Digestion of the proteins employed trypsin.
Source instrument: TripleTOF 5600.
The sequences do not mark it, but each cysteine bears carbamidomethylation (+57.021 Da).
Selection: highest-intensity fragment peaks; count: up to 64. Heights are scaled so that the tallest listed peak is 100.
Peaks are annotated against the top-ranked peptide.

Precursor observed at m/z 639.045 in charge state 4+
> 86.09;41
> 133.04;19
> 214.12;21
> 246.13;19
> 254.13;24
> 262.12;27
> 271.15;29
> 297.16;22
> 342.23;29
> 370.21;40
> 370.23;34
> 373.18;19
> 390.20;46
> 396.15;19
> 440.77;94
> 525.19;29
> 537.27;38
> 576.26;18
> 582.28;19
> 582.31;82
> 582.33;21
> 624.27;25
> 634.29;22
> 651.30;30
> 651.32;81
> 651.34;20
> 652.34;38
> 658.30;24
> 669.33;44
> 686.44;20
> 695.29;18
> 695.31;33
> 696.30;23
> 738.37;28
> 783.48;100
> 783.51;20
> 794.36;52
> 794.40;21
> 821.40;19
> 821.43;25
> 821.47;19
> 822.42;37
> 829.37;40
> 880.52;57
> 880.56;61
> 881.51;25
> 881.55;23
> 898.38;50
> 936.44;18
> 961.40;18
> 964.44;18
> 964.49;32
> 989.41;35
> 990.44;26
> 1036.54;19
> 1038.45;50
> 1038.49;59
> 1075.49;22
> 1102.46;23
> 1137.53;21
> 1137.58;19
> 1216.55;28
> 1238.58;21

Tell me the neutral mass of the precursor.
(m/z − 1.00728) × 4 = 2552.151 Da.

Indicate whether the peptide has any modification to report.
None.

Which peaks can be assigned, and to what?
b5	582.31
y5	651.32
y9	1038.45
y3	390.20
b6	669.33
immonium L/I	86.09
b7	829.37
y4	537.27
b8	989.41
b2	271.15
a3	342.23
y7	821.43
b11++	658.30
b2-NH3	254.13
b9	1102.46
y5-NH3	634.29
y11	1238.58
y10	1137.53
y3-NH3	373.18
a8	961.40

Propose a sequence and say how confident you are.
NRVPDSCCINVTVGCGINFNEK (prob. 0.99)

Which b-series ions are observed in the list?
b2, b5, b6, b7, b8, b9 and b11.

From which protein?
CD63 antigen (CD63, P08962), residues 163 to 184.

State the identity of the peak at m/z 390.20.
Peak at m/z 390.20, assigned y3: the last 3 residues (NEK), charge 1+.

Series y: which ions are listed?
y3, y4, y5, y7, y9, y10 and y11.